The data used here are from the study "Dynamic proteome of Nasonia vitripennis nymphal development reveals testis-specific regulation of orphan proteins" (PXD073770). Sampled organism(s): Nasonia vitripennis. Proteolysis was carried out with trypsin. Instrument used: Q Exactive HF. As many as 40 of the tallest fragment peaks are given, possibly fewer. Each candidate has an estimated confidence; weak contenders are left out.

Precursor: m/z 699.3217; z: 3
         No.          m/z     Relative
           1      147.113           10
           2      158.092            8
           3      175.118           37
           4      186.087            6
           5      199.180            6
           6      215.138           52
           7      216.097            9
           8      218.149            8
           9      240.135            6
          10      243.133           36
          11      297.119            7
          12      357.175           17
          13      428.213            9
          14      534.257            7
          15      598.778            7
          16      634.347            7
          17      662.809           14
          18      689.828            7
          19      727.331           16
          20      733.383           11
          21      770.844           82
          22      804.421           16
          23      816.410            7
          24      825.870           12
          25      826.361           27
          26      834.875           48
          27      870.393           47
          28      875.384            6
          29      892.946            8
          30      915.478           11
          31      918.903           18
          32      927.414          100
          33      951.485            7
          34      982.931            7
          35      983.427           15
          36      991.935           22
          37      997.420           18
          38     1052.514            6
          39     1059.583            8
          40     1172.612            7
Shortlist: {"LENAQSEQESLREEYDR": 0.99}
Modified residues: none; Monoisotopic mass: 2094.9454 Da; Error: -1.0 ppm; Backbone bonds with an ion: 10 of 16; Neutral mass: 2094.943 Da; Order not fixed by the main ion series: S10-D16
Peak assignments: 158.092 y1-NH3, 175.118 y1, 186.087 int(NA), 215.138 a2, 216.097 int(QS), 243.133 b2, 357.175 b3, 428.213 b4, 534.257 y8++, 598.778 y9++, 662.809 y10++, 727.331 y11++, 770.844 y12++, 825.870 y13-H2O++, 826.361 y13-NH3++, 834.875 y13++, 870.393 y14++, 918.903 y15-NH3++, 927.414 y15++, 982.931 y16-H2O++, 983.427 y16-NH3++, 991.935 y16++